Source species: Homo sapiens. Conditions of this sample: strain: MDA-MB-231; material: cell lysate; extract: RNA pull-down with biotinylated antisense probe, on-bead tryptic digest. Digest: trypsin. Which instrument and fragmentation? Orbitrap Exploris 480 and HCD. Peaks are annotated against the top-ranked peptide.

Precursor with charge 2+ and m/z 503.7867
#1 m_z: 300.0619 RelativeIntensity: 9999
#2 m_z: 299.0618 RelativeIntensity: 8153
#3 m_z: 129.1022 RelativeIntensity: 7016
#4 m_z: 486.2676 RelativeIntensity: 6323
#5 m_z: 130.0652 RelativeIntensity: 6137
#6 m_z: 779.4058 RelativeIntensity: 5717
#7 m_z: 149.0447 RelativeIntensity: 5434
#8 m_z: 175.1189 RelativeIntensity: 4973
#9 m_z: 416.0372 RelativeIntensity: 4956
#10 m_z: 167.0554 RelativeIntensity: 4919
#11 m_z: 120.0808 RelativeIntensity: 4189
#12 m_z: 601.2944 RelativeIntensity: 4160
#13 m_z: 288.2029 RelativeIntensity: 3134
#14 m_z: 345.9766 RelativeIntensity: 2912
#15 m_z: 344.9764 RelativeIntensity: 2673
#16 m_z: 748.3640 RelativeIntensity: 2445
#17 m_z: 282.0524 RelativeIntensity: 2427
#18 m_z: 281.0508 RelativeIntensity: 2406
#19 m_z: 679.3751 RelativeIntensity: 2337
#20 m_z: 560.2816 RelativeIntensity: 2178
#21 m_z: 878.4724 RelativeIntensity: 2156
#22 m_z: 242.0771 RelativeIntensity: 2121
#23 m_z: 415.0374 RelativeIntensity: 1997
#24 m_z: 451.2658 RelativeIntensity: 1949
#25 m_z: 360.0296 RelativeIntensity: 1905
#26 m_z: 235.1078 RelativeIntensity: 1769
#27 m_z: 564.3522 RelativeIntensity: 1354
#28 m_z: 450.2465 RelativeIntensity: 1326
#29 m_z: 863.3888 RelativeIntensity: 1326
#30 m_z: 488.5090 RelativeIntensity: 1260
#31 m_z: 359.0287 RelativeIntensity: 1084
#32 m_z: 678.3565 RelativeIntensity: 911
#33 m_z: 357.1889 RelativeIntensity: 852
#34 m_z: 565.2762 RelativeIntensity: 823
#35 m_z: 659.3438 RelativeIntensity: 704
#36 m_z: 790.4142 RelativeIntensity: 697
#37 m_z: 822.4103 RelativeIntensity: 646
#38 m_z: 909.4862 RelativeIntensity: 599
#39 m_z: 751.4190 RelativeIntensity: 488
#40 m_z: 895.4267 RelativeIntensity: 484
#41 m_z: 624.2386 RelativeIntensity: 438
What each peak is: 175.12 [y1], 450.25 [y4], 565.28 [y5], 678.36 [y6], 779.41 [y7], 878.47 [y8], 120.08 [immonium F]
Candidate: KVTIDFAGR - 99%
Error: -1.9 ppm
Matched intensity: 17%
Bonds covered: 6 of 8
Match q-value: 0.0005
Source protein: Activating signal cointegrator 1 (TRIP4, Q15650)